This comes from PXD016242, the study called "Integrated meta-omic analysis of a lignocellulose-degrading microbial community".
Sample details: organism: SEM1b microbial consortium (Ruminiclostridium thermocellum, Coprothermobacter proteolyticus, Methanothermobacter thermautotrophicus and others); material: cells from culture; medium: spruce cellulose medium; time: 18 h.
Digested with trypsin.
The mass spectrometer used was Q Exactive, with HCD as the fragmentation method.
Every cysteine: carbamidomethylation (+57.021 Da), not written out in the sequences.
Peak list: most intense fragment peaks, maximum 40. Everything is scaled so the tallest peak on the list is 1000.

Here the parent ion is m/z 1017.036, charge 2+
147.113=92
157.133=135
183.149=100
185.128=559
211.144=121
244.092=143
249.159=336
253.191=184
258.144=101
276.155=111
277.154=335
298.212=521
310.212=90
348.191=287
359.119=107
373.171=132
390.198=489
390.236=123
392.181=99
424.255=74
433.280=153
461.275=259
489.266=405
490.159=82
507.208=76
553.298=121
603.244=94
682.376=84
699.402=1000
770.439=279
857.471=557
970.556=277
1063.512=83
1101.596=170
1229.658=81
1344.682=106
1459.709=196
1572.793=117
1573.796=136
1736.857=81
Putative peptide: IAIYLDDQMISAPIVNEK
Reliability: 99%
Mods: none | Calculated mass: 2032.0551 Da | Explained intensity: 96% | Protein's organism: Acetivibrio thermocellus | Measured neutral mass: 2032.057 Da | Order not shown by the fragments: I1-A2, P13-I14
Labelled peaks:
m/z 147.113: y1 +K
m/z 276.155: y2 +E
m/z 390.198: y3 +N
m/z 489.266: y4 +V
m/z 699.402: y6 +PI
m/z 770.439: y7 +A
m/z 857.471: y8 +S
m/z 970.556: y9 +I
m/z 1101.596: y10 +M
m/z 1229.658: y11 +Q
m/z 1344.682: y12 +D
m/z 1459.709: y13 +D
m/z 1572.793: y14 +L
m/z 185.128: b2 +IA
m/z 298.212: b3 +I
m/z 461.275: b4 +Y
m/z 1063.512: b9
m/z 258.144: y2-H2O
m/z 373.171: y3-NH3
m/z 682.376: y6-NH3
m/z 157.133: a2
m/z 433.280: a4
m/z 183.149: int PI-CO
m/z 211.144: int PI
m/z 244.092: int DQ
m/z 249.159: int IY-CO
m/z 277.154: int IY
m/z 310.212: int PIV
m/z 348.191: int AIY
m/z 359.119: int DDQ
m/z 390.236: int IYL
m/z 392.181: int YLD
m/z 424.255: int PIVN
m/z 490.159: int DDQM
m/z 507.208: int YLDD
m/z 553.298: int PIVNE
m/z 1573.796: y14 M+1